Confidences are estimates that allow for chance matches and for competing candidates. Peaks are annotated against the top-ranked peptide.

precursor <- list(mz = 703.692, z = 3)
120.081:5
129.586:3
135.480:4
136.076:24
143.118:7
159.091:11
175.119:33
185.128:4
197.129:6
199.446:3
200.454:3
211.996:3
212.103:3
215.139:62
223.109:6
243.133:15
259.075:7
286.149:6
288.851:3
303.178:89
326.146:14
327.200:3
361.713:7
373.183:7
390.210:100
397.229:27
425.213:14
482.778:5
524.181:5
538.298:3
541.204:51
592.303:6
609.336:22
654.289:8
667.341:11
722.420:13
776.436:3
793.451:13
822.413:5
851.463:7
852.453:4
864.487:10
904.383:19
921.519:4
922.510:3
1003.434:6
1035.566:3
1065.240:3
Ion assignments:
m/z 175.119: y1+ +R
m/z 303.178: y2+ +Q
m/z 390.210: y3+ +S
m/z 541.204: y4+ +C(+47.98)
m/z 654.289: y5+ +L
m/z 904.383: y7+ +SY
m/z 243.133: b2+ +EI
m/z 667.341: b6+
m/z 851.463: b8+ +LA
m/z 286.149: y2-NH3+
m/z 373.183: y3-NH3+
m/z 524.181: y4-NH3+
m/z 215.139: a2+
m/z 185.128: internal-LA
m/z 212.103: internal-PN
m/z 326.146: internal-PNN
m/z 327.200: internal-NVL
m/z 425.213: internal-PNNV
m/z 538.298: internal-PNNVL
m/z 609.336: internal-PNNVLA
m/z 136.076: imm. Y
Best hit: EIPNNVLALAAVSYLC(+47.98)SQR
How sure: 0.90
Share of listed intensity explained: 74%; Bonds covered: 9 of 18; Organism: Trypanosoma brucei; Residues whose order the peaks leave open: E1-I2, P3-V6, L7-A8, L9-V12, S13-Y14

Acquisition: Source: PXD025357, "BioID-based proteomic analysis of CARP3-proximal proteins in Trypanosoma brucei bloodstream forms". Organism of origin: Trypanosoma brucei. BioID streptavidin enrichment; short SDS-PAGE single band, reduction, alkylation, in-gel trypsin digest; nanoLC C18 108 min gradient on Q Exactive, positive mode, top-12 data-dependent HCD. Experimental condition: material: cells; time: bloodstream form. enzyme=trypsin. Data were collected on Q Exactive. Fragment peaks have been charge-reduced to 1+ wherever their charge could be determined.